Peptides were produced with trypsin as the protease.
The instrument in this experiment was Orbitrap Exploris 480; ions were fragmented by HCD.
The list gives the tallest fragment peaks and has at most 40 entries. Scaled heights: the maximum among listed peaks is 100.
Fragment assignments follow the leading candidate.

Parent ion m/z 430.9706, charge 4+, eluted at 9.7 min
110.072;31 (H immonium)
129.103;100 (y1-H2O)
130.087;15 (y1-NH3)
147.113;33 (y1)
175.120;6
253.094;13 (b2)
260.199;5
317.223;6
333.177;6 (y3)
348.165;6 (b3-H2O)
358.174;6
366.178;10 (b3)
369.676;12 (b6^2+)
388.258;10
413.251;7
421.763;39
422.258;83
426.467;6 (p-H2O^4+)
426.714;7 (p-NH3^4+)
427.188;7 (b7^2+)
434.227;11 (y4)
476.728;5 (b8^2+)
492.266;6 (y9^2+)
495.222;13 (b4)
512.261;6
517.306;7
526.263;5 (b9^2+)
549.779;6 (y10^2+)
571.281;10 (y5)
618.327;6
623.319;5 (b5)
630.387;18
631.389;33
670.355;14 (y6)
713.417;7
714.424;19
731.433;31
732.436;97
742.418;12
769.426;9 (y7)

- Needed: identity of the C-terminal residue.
  K (lysine).

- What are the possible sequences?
  1) HDLEKN(deam)DVVVHTGEK | very high, 99%

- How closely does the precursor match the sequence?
  Calculation gives m/z 430.9680, hence an error of +6.1 ppm.

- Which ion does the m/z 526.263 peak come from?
  The signal at m/z 526.263 corresponds to b9^2+, namely the first 9 residues (HDLEKNDVV), charge 2+.

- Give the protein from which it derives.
  Pyridine nucleotide-disulfide oxidoreductase (DVU_3212, Q726E1, Nitratidesulfovibrio vulgaris), residues 209 to 223.